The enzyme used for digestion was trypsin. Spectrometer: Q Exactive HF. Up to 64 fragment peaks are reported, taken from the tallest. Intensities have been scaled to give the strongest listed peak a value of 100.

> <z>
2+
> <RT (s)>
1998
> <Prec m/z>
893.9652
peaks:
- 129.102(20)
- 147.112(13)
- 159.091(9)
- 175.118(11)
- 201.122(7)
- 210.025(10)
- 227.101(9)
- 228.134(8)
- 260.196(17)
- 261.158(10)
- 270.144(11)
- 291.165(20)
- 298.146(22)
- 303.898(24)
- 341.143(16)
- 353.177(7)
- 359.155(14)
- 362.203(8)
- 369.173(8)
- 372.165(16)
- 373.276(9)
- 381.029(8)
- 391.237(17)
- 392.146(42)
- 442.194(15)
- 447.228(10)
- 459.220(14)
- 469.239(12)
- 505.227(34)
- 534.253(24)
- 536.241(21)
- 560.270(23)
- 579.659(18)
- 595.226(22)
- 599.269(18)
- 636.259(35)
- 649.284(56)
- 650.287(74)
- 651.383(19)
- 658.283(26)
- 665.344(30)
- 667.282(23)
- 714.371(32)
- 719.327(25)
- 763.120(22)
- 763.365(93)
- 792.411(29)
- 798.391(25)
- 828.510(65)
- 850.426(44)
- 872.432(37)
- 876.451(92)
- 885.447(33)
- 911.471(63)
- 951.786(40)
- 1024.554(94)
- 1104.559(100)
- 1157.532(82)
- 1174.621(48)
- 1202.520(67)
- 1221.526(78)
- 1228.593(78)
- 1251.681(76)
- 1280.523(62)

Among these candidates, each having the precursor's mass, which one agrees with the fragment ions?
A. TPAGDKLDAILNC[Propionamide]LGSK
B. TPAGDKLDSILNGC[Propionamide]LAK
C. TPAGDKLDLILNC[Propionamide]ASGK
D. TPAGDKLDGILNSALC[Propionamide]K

Select C (TPAGDKLDLILNC[Propionamide]ASGK).

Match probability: 90%
Peak labels: 147.112 [y1] | 291.165 [y3] | 362.203 [y4] | 536.241 [y5] | 650.287 [y6] | 763.365 [y7] | 876.451 [y8] | 1104.559 [y10] | 270.144 [b3] | 442.194 [b5] | 798.391 [b8] | 911.471 [b9] | 1024.554 [b10] | 1251.681 [b12] | 792.411 [b15 2+] | 129.102 [y1-H2O] | 665.344 [b7-H2O] | 447.228 [b9-H2O 2+] | 885.447 [parent-NH3 2+] | 341.143 [int(PAGD)] | 469.239 [int(PAGDK)]